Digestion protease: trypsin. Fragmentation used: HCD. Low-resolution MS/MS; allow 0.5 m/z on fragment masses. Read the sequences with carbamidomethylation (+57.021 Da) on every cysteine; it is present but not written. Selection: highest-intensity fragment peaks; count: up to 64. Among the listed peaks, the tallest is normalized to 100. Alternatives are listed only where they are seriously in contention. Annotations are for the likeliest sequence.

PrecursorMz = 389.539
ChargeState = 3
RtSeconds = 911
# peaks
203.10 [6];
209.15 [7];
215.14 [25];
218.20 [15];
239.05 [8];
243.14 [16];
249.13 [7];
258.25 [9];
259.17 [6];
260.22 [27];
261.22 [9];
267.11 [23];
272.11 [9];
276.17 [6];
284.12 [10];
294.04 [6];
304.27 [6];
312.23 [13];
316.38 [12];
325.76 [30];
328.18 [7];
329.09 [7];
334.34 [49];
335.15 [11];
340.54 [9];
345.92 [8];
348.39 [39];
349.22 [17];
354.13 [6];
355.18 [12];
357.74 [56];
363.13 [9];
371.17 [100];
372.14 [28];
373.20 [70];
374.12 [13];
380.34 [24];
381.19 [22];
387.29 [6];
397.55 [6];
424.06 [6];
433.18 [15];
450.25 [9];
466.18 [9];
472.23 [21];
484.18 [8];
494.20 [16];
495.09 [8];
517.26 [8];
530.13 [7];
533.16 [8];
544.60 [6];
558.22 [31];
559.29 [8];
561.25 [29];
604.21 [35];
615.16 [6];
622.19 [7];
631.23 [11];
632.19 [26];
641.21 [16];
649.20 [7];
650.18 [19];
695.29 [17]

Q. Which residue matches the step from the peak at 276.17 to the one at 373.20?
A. Between the peaks lies a gap of 97.03, matching proline (P), for which the residue mass is 97.05.

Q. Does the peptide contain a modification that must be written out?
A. No.

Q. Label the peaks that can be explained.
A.
276.17 → y2+
348.39 → b6++
355.18 → y3-H2O+
373.20 → y3+
374.12 → y3+ isotope
387.29 → b3+
472.23 → y4+
484.18 → b4-NH3+
558.22 → b5+
559.29 → b5+ isotope
695.29 → b6+

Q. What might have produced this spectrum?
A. RTENGHVPTR [confident, 99%]

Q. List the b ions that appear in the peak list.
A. b3, b5 and b6.